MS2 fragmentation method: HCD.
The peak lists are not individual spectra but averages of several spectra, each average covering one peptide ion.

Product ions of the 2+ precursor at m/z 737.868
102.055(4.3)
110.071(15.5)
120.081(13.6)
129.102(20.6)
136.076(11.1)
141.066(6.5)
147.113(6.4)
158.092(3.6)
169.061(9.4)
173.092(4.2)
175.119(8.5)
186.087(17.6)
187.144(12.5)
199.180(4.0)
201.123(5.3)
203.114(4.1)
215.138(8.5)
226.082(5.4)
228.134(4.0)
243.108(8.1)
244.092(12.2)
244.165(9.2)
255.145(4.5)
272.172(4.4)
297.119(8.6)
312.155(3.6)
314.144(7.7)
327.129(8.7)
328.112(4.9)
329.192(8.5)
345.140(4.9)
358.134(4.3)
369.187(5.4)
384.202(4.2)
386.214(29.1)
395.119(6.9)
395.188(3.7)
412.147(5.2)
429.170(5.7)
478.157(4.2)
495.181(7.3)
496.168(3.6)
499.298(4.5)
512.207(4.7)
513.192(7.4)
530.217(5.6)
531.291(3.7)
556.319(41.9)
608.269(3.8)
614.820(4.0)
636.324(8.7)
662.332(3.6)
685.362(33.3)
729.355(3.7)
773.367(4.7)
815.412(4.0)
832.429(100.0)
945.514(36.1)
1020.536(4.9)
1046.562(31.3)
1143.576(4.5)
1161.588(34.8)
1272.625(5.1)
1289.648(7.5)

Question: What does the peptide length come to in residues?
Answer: It contains 14 residues.

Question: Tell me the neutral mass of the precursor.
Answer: 1473.721 Da = 2 × (m/z − 1.00728).

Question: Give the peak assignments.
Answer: 102.06 is Imm-E | 120.08 is Imm-F | 158.09 is a2 | 169.06 is b2-NH3 | 175.12 is y1 | 186.09 is b2 | 187.14 is internal TI-CO | 215.14 is internal TI | 228.13 is internal GIG | 243.11 is internal NQ | 244.09 is internal QD | 255.15 is y2-NH3 | 272.17 is y2 | 297.12 is b3-NH3 | 314.14 is b3 | 327.13 is internal QDT-H2O | 329.19 is y3 | 345.14 is internal QDT | 358.13 is internal NQD | 369.19 is y4-NH3 | 386.21 is y4 | 412.15 is b4-NH3 | 429.17 is b4 | 499.30 is y5 | 512.21 is b5-H2O | 513.19 is b5-NH3 | 530.22 is b5 | 556.32 is y6 | 636.32 is y12-H2O²⁺ | 685.36 is y7 | 729.36 is p-NH3²⁺ | 832.43 is y8 | 945.51 is y9 | 1046.56 is y10 | 1143.58 is y11-H2O | 1161.59 is y11 | 1272.63 is y12-NH3 | 1289.65 is y12

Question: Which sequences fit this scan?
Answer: ANQDTIFEGIGGPR [confident, 99%]

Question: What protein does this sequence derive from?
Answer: Collagen alpha-1(V) chain (Col5a1, O88207), residues 436 to 449.

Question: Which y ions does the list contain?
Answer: y1, y2, y3, y4, y5, y6, y7, y8, y9, y10, y11 and y12.

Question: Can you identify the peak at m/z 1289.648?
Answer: m/z 1289.648 is y12: the last 12 residues (QDTIFEGIGGPR), charge 1+.